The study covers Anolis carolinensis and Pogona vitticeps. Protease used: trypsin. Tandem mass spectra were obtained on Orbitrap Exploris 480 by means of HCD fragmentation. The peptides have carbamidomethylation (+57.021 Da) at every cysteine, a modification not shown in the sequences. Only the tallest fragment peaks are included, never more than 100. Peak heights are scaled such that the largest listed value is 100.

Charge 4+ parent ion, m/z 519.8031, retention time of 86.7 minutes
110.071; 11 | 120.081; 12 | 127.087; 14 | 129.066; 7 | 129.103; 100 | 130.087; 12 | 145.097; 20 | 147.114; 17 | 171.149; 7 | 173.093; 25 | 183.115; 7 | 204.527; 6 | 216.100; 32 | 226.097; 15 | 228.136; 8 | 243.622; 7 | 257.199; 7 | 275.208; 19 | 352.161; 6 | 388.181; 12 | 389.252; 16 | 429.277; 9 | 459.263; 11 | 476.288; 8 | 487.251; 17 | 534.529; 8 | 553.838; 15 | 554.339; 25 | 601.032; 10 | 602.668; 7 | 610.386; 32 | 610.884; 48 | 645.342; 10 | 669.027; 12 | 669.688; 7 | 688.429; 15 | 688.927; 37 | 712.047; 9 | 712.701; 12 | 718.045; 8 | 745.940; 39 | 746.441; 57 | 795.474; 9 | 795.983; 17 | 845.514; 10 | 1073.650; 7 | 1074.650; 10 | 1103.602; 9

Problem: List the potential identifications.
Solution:
1) ATSQVVDGVINRITFSIKK (very strong, 99%)

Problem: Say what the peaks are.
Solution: 147.11 is y1; 275.21 is y2; 553.84 is y9++; 610.39 is y10++; 688.43 is y12++; 745.94 is y13++; 795.47 is y14++; 173.09 is b2; 388.18 is b4; 487.25 is b5; 129.10 is y1-H2O; 130.09 is y1-NH3; 257.20 is y2-H2O; 145.10 is a2; 476.29 is internal FSIK; 120.08 is imm F; 610.88 is y10++ iso1; 746.44 is y13++ iso1

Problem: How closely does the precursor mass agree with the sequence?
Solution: Theoretical m/z 519.8007; mass error +4.5 ppm.